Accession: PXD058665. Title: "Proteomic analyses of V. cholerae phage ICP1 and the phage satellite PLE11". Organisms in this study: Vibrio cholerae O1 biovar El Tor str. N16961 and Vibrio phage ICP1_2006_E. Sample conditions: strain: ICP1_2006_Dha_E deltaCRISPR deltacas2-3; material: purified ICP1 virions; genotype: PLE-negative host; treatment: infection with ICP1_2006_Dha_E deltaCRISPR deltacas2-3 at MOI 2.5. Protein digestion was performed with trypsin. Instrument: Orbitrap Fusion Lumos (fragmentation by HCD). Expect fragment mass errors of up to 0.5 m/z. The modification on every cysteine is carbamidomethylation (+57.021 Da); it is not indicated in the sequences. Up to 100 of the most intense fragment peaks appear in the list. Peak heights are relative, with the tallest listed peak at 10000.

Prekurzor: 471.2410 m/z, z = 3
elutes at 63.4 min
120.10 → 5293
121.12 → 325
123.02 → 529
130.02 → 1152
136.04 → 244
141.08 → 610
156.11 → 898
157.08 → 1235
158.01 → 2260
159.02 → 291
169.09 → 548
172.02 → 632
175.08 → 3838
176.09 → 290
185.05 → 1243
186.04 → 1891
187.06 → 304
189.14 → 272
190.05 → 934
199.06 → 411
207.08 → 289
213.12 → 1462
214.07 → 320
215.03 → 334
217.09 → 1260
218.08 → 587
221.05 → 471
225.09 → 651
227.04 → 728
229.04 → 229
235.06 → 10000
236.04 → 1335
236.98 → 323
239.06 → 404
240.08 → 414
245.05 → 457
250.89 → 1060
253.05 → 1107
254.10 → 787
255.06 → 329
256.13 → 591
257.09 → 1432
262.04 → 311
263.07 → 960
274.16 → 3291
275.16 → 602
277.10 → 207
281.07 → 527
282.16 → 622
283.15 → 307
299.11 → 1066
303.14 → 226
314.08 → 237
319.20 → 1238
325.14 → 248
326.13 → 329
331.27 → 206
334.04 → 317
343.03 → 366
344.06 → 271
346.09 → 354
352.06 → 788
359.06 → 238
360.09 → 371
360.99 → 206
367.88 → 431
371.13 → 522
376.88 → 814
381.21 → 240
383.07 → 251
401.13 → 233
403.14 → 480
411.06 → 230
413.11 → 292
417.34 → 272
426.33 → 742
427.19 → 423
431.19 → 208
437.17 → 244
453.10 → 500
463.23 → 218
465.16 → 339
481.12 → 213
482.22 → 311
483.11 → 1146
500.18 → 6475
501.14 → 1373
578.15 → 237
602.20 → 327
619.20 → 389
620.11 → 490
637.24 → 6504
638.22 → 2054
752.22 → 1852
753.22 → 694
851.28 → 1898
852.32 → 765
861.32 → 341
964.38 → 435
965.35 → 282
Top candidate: no confident match
Precursor neutral mass: 1410.701 Da